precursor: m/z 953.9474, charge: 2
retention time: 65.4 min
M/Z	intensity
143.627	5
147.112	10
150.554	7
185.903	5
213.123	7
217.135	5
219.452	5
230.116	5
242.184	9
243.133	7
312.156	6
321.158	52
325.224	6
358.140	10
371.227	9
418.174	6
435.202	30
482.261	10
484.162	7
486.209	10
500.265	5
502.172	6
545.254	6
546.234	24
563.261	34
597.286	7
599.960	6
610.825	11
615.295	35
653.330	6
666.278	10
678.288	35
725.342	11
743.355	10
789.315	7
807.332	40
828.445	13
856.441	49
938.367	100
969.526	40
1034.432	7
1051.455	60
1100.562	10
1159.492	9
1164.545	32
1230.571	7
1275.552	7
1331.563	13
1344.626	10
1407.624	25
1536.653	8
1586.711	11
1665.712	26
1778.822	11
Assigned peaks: y7+ 938.367 | y8+ 1051.455 | y2+ 321.158 | b7+ 856.441 | y6+ 807.332 | b8+ 969.526 | y5+ 678.288 | b5+ 615.295 | y4+ 563.261 | y9+ 1164.545 | y3+ 435.202 | y13+ 1665.712 | y11+ 1407.624 | y4-NH3+ 546.234 | a7+ 828.445 | b6-H2O+ 725.342 | b13+ 1586.711 | b9+ 1100.562 | b11+ 1344.626 | b6+ 743.355 | b4-H2O+ 482.261 | y1+ 147.112 | b2+ 242.184 | b3+ 371.227 | y12+ 1536.653 | LE internal 243.133 | b5-H2O+ 597.286 | y10-NH3+ 1275.552 | y8-NH3+ 1034.432 | y6-H2O+ 789.315 | y3-NH3+ 418.174 | b4+ 500.265
Proposed sequence: KLEEDQIIMEDQNC[Propionamide]K
Reliability: 0.90
Mods: propionamide on C14
Precursor error: -0.5 ppm
Source protein: Myosin-9 (Myh9, Q8VDD5)
Neutral mass: 1905.880 Da

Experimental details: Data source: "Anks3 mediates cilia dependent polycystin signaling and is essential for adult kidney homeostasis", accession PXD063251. This one is from Mus musculus. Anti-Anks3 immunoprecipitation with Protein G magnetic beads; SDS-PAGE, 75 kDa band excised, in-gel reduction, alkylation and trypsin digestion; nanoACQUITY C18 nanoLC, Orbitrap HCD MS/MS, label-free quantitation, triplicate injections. Sample details: strain: Pkd1 flox/flox; Pax8rtTA; TetOCre; material: primary kidney cell culture; extract: anti-Anks3 immunoprecipitate, 75 kDa gel band. Enzyme: trypsin. Run on Q Exactive Plus.